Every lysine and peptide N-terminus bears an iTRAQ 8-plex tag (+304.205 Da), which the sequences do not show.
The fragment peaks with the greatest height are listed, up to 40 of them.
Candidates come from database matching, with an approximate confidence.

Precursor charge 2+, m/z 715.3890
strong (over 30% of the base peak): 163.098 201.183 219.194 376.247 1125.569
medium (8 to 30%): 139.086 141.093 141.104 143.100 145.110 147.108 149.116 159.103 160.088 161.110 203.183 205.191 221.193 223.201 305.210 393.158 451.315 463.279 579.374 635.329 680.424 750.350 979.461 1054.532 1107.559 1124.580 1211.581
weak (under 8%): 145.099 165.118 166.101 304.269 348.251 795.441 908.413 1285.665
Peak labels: y1 = 451.315, y3 = 579.374, y4 = 680.424, y5 = 795.441, y8 = 1054.532, b1 = 376.247, b2 = 463.279, b4 = 635.329, b5 = 750.350, b7 = 908.413, b8 = 979.461, a1 = 348.251, whole tag = 305.210
Assignment: ASGDDTGAK
Estimated probability: 99%
Competing matches: n/a
Formula: C45[13C]14H100N16[15N]2O22
Calculated mass: 1428.7670 Da
Precursor mass error: -2.5 ppm
Intensity explained: 27%
Bond coverage: 7 of 8
Species: Acanthochromis polyacanthus
Measured neutral mass: 1428.763 Da
Order taken from the database: G3-D4

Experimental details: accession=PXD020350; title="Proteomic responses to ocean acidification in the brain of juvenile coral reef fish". Taxon: Acanthochromis polyacanthus. Recorded for this sample: material: whole brain; time: juvenile, 5 weeks old; extract: protein, tryptic peptides, SCX fractionated; mixed channels: control and elevated CO2 (short-term, long-term, inter-generational) for sensitive and tolerant parental phenotypes. The protein sample was treated with trypsin for digestion. Source instrument: Q Exactive HF.